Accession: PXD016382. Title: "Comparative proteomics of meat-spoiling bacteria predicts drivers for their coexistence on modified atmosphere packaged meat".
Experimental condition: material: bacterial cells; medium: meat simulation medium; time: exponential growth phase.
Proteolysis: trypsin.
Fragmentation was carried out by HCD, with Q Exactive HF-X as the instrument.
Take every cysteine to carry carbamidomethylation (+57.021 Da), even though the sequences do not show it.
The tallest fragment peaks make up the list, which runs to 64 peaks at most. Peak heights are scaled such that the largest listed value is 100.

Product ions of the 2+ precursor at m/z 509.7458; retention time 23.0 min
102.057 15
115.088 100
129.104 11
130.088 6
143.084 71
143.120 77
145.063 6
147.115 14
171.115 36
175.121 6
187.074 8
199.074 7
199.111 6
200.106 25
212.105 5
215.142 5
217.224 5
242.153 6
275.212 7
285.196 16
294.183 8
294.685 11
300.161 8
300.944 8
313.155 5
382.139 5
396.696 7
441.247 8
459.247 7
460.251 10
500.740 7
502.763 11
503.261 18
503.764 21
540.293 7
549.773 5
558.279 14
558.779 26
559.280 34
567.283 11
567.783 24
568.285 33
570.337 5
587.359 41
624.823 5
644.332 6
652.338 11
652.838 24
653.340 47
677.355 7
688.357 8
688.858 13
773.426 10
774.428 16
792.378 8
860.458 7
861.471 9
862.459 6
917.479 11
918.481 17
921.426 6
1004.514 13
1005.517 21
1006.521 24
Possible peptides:
* PEDHEHVR - medium
Precursor neutral mass: 1017.477 Da
Assigned peaks: 102.057 is imm(E), 175.121 is y1, 199.111 is a2, 396.696 is y6++, 500.740 is precursor-H2O++, 540.293 is y4, 677.355 is y5, 792.378 is y6, 921.426 is y7